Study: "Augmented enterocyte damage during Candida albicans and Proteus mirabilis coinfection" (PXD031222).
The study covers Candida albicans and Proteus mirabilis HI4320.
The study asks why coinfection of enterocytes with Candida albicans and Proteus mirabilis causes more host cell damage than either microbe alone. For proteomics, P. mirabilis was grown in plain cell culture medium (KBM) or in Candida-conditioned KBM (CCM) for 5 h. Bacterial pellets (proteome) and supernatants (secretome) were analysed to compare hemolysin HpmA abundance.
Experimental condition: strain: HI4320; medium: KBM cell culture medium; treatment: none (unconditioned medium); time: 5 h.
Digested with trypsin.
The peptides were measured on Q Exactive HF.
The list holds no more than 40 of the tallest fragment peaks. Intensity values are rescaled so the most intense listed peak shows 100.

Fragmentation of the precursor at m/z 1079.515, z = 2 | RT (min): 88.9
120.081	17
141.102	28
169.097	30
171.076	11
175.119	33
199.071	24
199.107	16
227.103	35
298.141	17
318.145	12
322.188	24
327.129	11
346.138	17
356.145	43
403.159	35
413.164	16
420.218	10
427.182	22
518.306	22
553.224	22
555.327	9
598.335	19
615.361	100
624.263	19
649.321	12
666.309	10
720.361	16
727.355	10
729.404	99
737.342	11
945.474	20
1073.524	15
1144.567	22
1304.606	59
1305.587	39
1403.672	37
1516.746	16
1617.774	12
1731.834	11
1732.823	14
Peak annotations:
175.119,y1 +R
322.188,y2 +F
518.306,y4 +PV
615.361,y5 +P
729.404,y6 +N
945.474,y8 +TD
1073.524,y9 +Q
1144.567,y10 +A
1304.606,y11 +C[Carbamidomethyl]
1403.672,y12 +V
1516.746,y13 +L
1617.774,y14 +T
1731.834,y16 +GG
169.097,b2 +AP
298.141,b3 +E
427.182,b4 +E
598.335,y5-NH3
624.263,b7-H2O
737.342,b8-H2O
141.102,a2
199.107,internal-PE-CO
227.103,internal-PE
327.129,internal-DNP
356.145,internal-PEE
413.164,internal-PEEG
120.081,imm(F)
1732.823,y16 isotope
Assignment: APEEGGTLVC[Carbamidomethyl]AQTDNPPVFR
Confidence: 99%
Alternatives: none close
Formula: C92H144N26O32S
Calculated mass: 2157.0161 Da
Bonds covered: 15 of 19
From protein: Aspartokinase (lysC, B4EYR9)
Residues the ladder does not order: A1-P2, T13-D14, P17-V18